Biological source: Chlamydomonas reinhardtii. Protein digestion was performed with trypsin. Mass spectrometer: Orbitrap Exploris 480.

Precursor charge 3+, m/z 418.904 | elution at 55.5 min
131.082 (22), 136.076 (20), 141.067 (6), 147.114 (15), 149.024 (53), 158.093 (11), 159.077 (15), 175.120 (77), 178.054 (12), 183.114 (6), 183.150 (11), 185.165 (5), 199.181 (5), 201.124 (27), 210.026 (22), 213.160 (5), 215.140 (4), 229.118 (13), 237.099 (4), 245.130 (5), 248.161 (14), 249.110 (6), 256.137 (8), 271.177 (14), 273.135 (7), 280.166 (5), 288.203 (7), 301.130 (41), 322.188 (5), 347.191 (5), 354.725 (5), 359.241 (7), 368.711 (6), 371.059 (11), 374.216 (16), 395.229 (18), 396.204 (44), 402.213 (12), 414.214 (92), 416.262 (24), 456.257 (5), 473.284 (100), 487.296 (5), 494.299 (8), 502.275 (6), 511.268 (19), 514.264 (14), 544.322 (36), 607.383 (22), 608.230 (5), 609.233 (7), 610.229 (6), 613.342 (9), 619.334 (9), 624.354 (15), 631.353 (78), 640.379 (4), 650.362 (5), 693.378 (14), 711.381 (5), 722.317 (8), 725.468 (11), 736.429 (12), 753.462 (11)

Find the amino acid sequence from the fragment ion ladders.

The precursor's neutral mass is 1253.690 Da, given m/z 418.904 and charge 3+.

y ions read from the C-terminal end; the starting point is water plus a proton (19.018):
y1 175.120: +156.102 = R
y2 288.203: +113.083 = L/I
y3 359.241: +71.038 = A
y4 416.262: +57.021 = G
y5 473.284: +57.022 = G
y6 544.322: +71.038 = A
y7 631.353: +87.031 = S
MH+ minus the last y ion: 623.34 = an open gap

Reading the b ions from the N-terminus, with a proton (1.007) as the start:
b2 301.130: +300.123 = a gap that fits H + Y, or N + W (order open)
b3 414.214: +113.084 = L/I
b4 511.268: +97.054 = P
b5 624.354: +113.086 = L/I
b6 711.381: +87.027 = S

What the steps support is [gap 300.123]LPLSAGGALR; they leave the rest open. Any L could be I.

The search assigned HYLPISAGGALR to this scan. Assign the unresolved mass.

The gap of 300.123 is HY, calculated 300.122.
Calculated mass 1253.688 Da; observed 1253.690 Da.

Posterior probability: 99%
What each peak is: y1 = 175.120; y2 = 288.203; y3 = 359.241; y4 = 416.262; y5 = 473.284; y6 = 544.322; y7 = 631.353; b2 = 301.130; b3 = 414.214; b4 = 511.268; b4++ = 256.137; b5 = 624.354; b6 = 711.381; y1-NH3 = 158.093; y2-NH3 = 271.177; y5-NH3 = 456.257; y7-H2O = 613.342; b3-H2O = 396.204; b6-H2O = 693.378; b6-H2O++ = 347.191; a2 = 273.135; internal SA-CO = 131.082; internal SA-H2O = 141.067; internal SA = 159.077; internal IS-H2O = 183.114; internal IS = 201.124; Imm-Y = 136.076